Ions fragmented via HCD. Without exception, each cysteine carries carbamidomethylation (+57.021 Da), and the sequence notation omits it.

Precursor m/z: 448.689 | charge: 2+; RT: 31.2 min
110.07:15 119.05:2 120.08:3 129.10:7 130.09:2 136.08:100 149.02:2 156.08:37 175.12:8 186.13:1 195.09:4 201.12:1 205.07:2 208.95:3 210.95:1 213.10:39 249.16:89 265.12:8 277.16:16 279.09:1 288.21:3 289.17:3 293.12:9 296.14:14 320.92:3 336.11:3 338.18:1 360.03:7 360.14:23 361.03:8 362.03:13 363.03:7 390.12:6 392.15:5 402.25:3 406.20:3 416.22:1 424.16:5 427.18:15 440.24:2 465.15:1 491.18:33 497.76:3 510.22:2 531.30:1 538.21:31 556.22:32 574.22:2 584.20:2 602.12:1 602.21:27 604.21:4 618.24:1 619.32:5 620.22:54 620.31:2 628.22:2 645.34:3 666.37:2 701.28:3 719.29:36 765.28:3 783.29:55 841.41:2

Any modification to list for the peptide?
Yes, namely oxidation on M5.

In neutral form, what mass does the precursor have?
In daltons, 895.363, from (m/z − 1.00728) × 2.

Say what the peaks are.
156.08 = y1+ +H; 213.10 = y2+ +G; 360.14 = y3+ +M[Oxidation]; 491.18 = y4+ +M; 620.22 = y5+ +E; 783.29 = y6+ +Y; 392.15 = y6++; 277.16 = b2+ +IY; 406.20 = b3+ +E; 195.09 = y2-H2O+; 296.14 = y3-CH4SO+; 427.18 = y4-CH4SO+; 556.22 = y5-CH4SO+; 602.21 = y5-H2O+; 719.29 = y6-CH4SO+; 765.28 = y6-H2O+; 249.16 = a2+; 205.07 = internal-M[Oxidation]G; 265.12 = internal-YE-CO; 279.09 = internal-MM[Oxidation]; 293.12 = internal-YE; 336.11 = internal-MM[Oxidation]G; 424.16 = internal-YEM; 465.15 = internal-EMM[Oxidation]G; 110.07 = imm(H); 136.08 = imm(Y)

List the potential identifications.
IYEMM[Oxidation]GH
Confidence: high

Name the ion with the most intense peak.
Ion imm(Y) is the peak at m/z 136.08: the immonium ion of tyrosine.